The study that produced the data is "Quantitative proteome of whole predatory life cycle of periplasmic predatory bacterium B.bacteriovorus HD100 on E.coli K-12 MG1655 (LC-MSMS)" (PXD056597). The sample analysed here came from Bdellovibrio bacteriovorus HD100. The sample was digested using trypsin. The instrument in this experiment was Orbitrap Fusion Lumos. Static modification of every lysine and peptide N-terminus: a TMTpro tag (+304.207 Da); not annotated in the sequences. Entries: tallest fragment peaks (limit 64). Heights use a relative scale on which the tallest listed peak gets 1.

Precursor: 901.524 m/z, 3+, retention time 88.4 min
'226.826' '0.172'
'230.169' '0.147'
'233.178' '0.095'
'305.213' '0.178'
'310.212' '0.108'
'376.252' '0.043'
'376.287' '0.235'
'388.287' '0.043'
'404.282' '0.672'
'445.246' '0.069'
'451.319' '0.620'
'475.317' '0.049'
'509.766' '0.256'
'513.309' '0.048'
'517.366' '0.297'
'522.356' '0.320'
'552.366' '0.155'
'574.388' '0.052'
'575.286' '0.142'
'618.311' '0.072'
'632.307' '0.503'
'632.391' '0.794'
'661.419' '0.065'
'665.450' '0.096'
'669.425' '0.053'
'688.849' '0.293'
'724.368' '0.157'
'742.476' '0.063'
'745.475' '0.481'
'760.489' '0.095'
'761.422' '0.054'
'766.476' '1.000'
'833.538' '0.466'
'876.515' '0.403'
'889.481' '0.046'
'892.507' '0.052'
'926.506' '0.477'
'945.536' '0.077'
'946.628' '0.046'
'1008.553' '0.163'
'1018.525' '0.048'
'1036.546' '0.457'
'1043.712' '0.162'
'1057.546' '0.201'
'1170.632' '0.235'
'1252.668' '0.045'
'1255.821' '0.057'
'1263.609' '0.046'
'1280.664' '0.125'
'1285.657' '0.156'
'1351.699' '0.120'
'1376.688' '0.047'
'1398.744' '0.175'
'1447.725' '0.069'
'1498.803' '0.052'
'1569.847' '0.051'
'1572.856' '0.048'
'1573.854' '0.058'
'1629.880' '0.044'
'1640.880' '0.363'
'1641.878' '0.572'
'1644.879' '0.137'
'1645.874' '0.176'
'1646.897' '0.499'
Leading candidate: AHTFQEMNLAPVLLPALTK
Conf.: secure
Other candidates: nothing close
Mods: only the fixed ones
Molecular formula: C112[13C]14H206N26[15N]4O32S
Theoretical neutral mass: 2701.5486 Da
Explained intensity: 31%
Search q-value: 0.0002
Protein match: ATP-dependent RNA helicase (rhlE, Q6MQY6)
Location: 32-50
Organism: Bdellovibrio bacteriovorus
Fragment assignments: 451.319 -> y1; 632.307 -> b8 2+; 926.506 -> b14-H2O 2+; 833.538 -> y5; 688.849 -> b9 2+; 509.766 -> b6 2+; 305.213 -> cleaved tag; 724.368 -> b10 2+; 552.366 -> y2; 575.286 -> b7 2+; 310.212 -> int. PVL; 665.450 -> y3; 1447.725 -> b10; 445.246 -> b5 2+; 1255.821 -> y9; 761.422 -> b4; 1018.525 -> b6; 513.309 -> b2; 1376.688 -> b9; 946.628 -> y6; 1263.609 -> b8; 889.481 -> b5; 376.252 -> b1